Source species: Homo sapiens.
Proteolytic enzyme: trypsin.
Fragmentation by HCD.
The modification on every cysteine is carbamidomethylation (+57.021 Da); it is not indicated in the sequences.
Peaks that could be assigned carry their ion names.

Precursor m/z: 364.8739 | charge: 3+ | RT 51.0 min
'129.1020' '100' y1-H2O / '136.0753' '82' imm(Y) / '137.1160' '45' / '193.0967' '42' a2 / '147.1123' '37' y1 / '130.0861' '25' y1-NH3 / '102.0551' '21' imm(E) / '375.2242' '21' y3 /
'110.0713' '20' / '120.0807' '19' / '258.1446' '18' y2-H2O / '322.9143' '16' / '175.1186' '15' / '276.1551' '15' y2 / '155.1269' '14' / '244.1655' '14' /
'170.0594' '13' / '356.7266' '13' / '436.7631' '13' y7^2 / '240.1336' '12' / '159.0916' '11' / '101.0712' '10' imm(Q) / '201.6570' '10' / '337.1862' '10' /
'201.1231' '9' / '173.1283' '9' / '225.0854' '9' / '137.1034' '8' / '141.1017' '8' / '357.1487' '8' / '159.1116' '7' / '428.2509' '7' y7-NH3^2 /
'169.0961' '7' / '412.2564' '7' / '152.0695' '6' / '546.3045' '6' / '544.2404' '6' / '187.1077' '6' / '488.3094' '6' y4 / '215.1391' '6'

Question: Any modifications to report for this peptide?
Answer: No, nothing to report.

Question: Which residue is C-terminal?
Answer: Lysine [K].

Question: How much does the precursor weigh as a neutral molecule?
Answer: Mass (neutral) 1091.600 Da, computed as (m/z − 1.00728) × 3.

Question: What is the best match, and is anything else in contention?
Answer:
- GYKQQLVEK [99%]

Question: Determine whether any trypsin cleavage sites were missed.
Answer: 1 in total, after K3.

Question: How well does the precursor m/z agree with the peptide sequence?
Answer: m/z calculated: 364.8731. Resulting error: +2.2 ppm.

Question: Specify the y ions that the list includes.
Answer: y1, y2, y3, y4 and y7.

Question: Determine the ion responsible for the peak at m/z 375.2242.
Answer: m/z: 375.2242 | Ion: y3 | Description: the last 3 residues (VEK), charge 1+